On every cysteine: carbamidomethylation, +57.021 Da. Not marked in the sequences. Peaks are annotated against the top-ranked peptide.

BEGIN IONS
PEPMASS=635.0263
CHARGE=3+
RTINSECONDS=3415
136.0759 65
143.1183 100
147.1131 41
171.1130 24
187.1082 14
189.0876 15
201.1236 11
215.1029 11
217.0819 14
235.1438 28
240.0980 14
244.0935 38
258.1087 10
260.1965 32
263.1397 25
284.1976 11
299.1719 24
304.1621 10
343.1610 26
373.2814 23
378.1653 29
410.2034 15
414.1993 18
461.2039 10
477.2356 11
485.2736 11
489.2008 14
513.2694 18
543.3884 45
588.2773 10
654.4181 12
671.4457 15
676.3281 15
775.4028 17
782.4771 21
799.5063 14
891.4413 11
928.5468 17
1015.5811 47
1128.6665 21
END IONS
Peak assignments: 143.1183 a2+, 136.0759 immonium Y, 1015.5811 y9+, 543.3884 y5+, 147.1131 y1+, 244.0935 int. QD, 260.1965 y2+, 378.1653 int. DVY, 235.1438 int. VY-CO, 343.1610 int. QDV, 263.1397 int. VY, 299.1719 b3+, 171.1130 b2+, 373.2814 y3+, 1128.6665 y10+, 782.4771 y7-NH3+, 414.1993 b4+, 513.2694 b5+, 775.4028 b7+, 928.5468 y8+, 676.3281 b6+, 189.0876 int. SE-CO, 671.4457 y6+, 217.0819 int. SE, 187.1082 int. DV-CO, 799.5063 y7+, 240.0980 int. EQ-H2O, 654.4181 y6-NH3+, 477.2356 int. DVYV, 485.2736 a5+, 201.1236 int. LS, 215.1029 int. DV, 284.1976 int. GLL, 258.1087 int. EQ
Top hit: GIQDVYVLSEQQGLLLK (very high, 99%)
PTMs: none
Chemical formula: C86H143N21O27
Theoretical neutral mass: 1902.0462 Da
Precursor mass error: +5.7 ppm
Explained intensity: 92%
Backbone bonds with an ion: 14 of 16
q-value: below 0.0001
Organism: Mus musculus

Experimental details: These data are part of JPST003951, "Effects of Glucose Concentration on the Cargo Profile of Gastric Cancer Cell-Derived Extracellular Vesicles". Sample species: Mus musculus. Conditions of this sample: strain: GAN-KP gastric cancer cells; material: extracellular vesicles from conditioned medium. The digestion used trypsin. Mass spectrometer: Q Exactive.